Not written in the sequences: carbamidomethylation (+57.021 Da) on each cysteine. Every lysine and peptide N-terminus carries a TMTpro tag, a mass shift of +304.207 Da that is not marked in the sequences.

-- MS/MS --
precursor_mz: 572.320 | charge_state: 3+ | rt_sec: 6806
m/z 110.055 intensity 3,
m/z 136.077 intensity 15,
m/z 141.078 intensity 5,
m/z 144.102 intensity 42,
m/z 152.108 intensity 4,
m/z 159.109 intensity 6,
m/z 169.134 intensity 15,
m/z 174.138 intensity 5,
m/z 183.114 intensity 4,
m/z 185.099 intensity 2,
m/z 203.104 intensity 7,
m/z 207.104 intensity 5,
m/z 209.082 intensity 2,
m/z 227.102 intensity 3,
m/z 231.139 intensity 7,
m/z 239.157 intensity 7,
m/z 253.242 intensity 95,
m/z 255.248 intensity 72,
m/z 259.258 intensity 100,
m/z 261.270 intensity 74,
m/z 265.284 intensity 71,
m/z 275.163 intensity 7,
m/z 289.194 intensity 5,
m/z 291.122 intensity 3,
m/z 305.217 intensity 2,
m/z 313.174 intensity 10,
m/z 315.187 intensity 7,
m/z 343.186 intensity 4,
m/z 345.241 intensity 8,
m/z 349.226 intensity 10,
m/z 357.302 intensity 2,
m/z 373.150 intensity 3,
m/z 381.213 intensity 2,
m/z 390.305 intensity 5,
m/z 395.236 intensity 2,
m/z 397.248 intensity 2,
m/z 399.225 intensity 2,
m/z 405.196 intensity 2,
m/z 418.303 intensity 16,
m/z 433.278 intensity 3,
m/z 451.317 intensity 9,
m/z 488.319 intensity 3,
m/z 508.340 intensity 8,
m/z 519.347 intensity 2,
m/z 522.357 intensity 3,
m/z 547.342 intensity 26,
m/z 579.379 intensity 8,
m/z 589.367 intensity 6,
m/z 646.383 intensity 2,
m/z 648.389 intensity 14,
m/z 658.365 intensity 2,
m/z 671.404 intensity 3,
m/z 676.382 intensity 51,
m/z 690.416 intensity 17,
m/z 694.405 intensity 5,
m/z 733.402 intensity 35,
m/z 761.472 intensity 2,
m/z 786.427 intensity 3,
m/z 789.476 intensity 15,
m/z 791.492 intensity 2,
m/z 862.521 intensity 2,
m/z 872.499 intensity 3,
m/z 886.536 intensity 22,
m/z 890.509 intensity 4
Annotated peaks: 451.317 [y1+ +K]; 522.357 [y2+ +A]; 579.379 [y3+ +G]; 694.405 [y4+ +D]; 418.303 [b1+ +L]; 547.342 [b2+ +E]; 676.382 [b3+ +E]; 789.476 [b4+ +L]; 890.509 [b5+ +T]; 658.365 [b3-H2O+]; 872.499 [b5-H2O+]; 390.305 [a1+]; 519.347 [a2+]; 648.389 [a3+]; 761.472 [a4+]; 862.521 [a5+]; 305.217 [intact tag]
Ranking:
1. LEELTMDGAK, 99%
Mods: only the fixed ones
Chemical formula: C62[13C]14H129N13[15N]4O24S
Calculated mass: 1713.9468 Da
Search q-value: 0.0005
Source protein: Nucleolar protein 56 (Nop56, G3H451)
Order not fixed by the main ion series: none
Likely interfering peptide: LEEGPPVTTVLTR (3+, m/z 572.67): 488.319 [y4+]; 589.367 [y5+]; 690.416 [y6+]; 733.402 [b4+]; 886.536 [y8+]

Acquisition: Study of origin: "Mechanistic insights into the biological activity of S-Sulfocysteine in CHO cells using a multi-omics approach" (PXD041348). The sample was prepared from Cricetulus griseus. Conditions of this sample: run type: fraction series; strain: CHO-K1 GS; material: cells; extract: tryptic peptides, high pH reversed-phase fraction; fraction: fraction 2. Proteins were proteolysed with trypsin. Data were collected on timsTOF Pro.